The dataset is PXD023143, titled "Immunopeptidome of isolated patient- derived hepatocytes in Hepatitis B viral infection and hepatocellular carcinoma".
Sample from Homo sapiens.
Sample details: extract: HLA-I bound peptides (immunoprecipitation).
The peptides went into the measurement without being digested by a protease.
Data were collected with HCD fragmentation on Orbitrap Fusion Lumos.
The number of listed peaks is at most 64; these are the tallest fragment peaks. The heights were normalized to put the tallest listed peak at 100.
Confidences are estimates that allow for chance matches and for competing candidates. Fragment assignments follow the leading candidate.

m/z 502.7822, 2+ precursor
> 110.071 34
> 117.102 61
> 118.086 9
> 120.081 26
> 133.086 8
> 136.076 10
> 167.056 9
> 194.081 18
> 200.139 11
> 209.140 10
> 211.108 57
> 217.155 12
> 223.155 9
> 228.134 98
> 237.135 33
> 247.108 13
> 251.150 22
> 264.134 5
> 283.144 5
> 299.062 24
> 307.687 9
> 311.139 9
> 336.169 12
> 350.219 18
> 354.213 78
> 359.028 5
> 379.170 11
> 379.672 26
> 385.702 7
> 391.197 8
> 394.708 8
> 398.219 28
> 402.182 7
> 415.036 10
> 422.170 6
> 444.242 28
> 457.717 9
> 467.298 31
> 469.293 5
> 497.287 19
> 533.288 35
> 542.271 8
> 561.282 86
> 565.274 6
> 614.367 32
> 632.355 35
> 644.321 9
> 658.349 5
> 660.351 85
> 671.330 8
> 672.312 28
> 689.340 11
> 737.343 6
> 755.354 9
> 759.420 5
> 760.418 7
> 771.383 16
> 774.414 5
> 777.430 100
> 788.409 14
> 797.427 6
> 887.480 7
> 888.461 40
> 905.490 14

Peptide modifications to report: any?
No, nothing to report.

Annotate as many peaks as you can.
118.09 [y1] | 217.16 [y2] | 354.21 [y3] | 467.30 [y4] | 614.37 [y5] | 307.69 [y5++] | 777.43 [y6] | 905.49 [y7] | 228.13 [b2] | 391.20 [b3] | 788.41 [b6] | 394.71 [b6++] | 887.48 [b7] | 444.24 [b7++] | 888.46 [y7-NH3] | 211.11 [b2-NH3] | 771.38 [b6-NH3] | 385.70 [b6-H2O++] | 200.14 [a2] | 760.42 [a6] | 209.14 [int HV-CO] | 223.16 [int LH-CO] | 237.14 [int HV] | 251.15 [int LH] | 283.14 [int YF-CO] | 311.14 [int YF] | 350.22 [int LHV] | 398.22 [int FLH] | 497.29 [int FLHV] | 561.28 [int YFLH] | 110.07 [H immonium] | 120.08 [F immonium] | 136.08 [Y immonium]

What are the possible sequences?
VQYFLHVV
Probability: 0.99
Alternatives: n/a